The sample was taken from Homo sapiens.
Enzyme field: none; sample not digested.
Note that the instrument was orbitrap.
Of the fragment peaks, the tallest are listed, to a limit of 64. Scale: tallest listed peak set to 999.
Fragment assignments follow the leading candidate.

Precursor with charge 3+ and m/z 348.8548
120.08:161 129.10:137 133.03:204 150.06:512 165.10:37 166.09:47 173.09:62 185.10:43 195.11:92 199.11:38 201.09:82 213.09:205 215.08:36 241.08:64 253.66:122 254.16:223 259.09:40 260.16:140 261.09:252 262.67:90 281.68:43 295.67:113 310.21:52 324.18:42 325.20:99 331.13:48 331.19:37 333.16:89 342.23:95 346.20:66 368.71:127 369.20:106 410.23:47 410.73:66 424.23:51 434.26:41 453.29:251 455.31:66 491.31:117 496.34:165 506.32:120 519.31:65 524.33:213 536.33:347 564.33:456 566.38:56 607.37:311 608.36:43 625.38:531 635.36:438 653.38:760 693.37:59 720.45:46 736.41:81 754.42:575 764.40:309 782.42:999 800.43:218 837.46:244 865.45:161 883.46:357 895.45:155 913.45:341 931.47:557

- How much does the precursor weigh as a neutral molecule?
  A neutral mass of 1043.543 Da follows from (m/z − 1.00728) × 3.

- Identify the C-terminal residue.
  Leucine or isoleucine (L/I).

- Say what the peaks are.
  782.42  b7+
653.38  b6+
754.42  a7+
625.38  a6+
635.36  b6-H2O+
913.45  b8+
764.40  b7-H2O+
453.29  b4+
254.16  b2+
524.33  b5+
496.34  a5+
895.45  b8-H2O+
253.66  b5-H2O++
506.32  b5-H2O+
325.20  b3+
262.67  b5++

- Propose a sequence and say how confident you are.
  #1 PRAKAEEML, near certain, 99%

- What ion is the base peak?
  The m/z 782.42 peak is b7+, meaning the first 7 residues (PRAKAEE), charge 1+.

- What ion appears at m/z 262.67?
  The signal at m/z 262.67 is annotated b5++: the first 5 residues (PRAKA), charge 2+.

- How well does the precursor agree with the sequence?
  Expected m/z 348.8551; deviation -0.8 ppm.

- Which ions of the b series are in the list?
  b2, b3, b4, b5, b6, b7 and b8.